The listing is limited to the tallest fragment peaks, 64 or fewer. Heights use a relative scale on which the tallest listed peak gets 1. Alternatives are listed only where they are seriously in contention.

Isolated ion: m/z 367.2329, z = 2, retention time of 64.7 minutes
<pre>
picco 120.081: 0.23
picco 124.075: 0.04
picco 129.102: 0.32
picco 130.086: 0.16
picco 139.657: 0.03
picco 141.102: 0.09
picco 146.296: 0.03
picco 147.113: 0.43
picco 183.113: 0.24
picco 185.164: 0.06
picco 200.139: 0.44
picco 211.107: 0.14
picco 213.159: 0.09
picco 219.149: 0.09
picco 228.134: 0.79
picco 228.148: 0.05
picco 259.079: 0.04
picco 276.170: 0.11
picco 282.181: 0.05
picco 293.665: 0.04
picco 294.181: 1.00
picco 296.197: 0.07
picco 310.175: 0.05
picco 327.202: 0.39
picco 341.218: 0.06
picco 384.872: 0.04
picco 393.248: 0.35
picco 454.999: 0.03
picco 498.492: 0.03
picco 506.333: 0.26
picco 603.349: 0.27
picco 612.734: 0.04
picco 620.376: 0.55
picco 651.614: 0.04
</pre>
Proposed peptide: IGGLFVK (90%); alternatively IGGLVFK (10%)
The order of two neighbouring residues is in doubt.
Mods: none
Chemical formula: C36H60N8O8
Precursor mass error: -2.9 ppm
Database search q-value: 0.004
Neutral mass: 732.451 Da
Specificity: one end was not made by the enzyme
Order taken from the database: F5-V6
Fragment assignments, assuming the first: 147.11 is y1, 393.25 is y3, 506.33 is y4, 282.18 is y5^2, 620.38 is y6, 228.13 is b3, 341.22 is b4, 129.10 is y1-H2O, 130.09 is y1-NH3, 603.35 is y6-NH3, 200.14 is a3, 120.08 is imm F

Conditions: Origin (species): Marchantia polymorpha. Proteins were digested with trypsin. Mass spectrometer: Orbitrap Exploris 480. Fragmentation method: HCD.